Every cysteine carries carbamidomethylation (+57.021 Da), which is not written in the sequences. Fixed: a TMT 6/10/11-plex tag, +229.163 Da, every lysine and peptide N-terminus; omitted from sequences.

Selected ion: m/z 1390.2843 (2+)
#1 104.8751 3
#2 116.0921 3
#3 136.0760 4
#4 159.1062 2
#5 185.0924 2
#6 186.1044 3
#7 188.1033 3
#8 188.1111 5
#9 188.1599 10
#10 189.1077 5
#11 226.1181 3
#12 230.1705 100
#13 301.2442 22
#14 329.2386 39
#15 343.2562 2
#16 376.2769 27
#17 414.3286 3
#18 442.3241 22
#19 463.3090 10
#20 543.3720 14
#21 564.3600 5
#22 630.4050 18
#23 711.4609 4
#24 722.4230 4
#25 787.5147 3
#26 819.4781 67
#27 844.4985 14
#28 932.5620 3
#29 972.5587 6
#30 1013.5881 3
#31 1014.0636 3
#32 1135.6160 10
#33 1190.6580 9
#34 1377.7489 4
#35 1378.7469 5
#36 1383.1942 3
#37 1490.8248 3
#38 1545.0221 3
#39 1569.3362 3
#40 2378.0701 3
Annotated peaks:
136.08 → Imm-Y
230.17 → tag ion
301.24 → a1
329.24 → b1
376.28 → y1
414.33 → a2
442.32 → b2
463.31 → y2
543.37 → b3
564.36 → y3
630.41 → b4
711.46 → b5-18
722.42 → y5
819.48 → y6
844.50 → b6
932.56 → y7
972.56 → b7
1135.62 → b8
1190.66 → y10
1377.75 → b10
1378.75 → b10+i
1490.82 → b11
Top hit: VLTSVDQYLELVGNSLPGTTSK
Chance of being right: 99%
Other contenders: none
Mods: only the fixed ones
Molecular formula: C118[13C]8H209N27[15N]2O40
Intensity explained: 86%
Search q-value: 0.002
Protein: Protein Niban 2 (Niban2, Q8R1F1)
Location: 124-145
Measured neutral mass: 2778.554 Da
Residues the ladder does not order: V5-D6, L9-E10, G13-S15, G18-T19

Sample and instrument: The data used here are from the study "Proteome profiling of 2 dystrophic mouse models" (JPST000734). The sample was taken from Mus musculus. Experimental condition: strain: C57BL/6 background; material: tibialis anterior muscle; health: mixed: healthy and Duchenne muscular dystrophy models; time: 16 weeks of age; multiplexed genotypes: wild type, mdx, mdx52 (3 mice each); fraction: IEF fraction 40. Peptides were produced with trypsin as the protease. The peptide ions were fragmented by HCD; the mass spectrometer was Q Exactive.